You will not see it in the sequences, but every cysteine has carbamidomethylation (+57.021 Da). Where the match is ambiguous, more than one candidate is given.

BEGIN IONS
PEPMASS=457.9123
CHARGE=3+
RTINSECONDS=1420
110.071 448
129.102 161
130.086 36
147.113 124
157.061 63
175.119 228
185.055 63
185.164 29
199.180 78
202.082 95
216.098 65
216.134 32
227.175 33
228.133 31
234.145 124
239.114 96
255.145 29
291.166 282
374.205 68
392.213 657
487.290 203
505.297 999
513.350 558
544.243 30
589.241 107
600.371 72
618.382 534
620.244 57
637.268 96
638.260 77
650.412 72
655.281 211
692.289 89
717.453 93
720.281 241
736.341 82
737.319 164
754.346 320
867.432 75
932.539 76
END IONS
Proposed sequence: SNTHSQVLLTGSK
Conf.: 99%
Not ruled out: none
Molecular formula: C57H98N18O21; Calculated mass: 1370.7154 Da; Mass error: -0.2 ppm; Share of listed intensity explained: 77%; Protein match: IQ domain-containing protein N (IQCN, Q9H0B3); Protein positions: 767-779; Taxon: Homo sapiens; Stretches of unproven order: S1-N2, T3-H4, S5-Q6
Peak assignments: immonium H 110.071, y1-18 129.102, y1-17 130.086, y1 147.113, b2-17 185.055, int(LL-28) 199.180, b2 202.082, int(NT) 216.098, y2-18 216.134, int(LL) 227.175, int(QV) 228.133, y2 234.145, int(TH) 239.114, y3 291.166, y4-18 374.205, y4 392.213, y5-18 487.290, y5 505.297, y6-18 600.371, y6 618.382, b6-18 637.268, b6 655.281, y7 717.453, b7-18 736.341, b7-17 737.319, b7 754.346, b8 867.432, y9 932.539

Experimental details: Derived from Homo sapiens. Spectra were acquired by HCD fragmentation.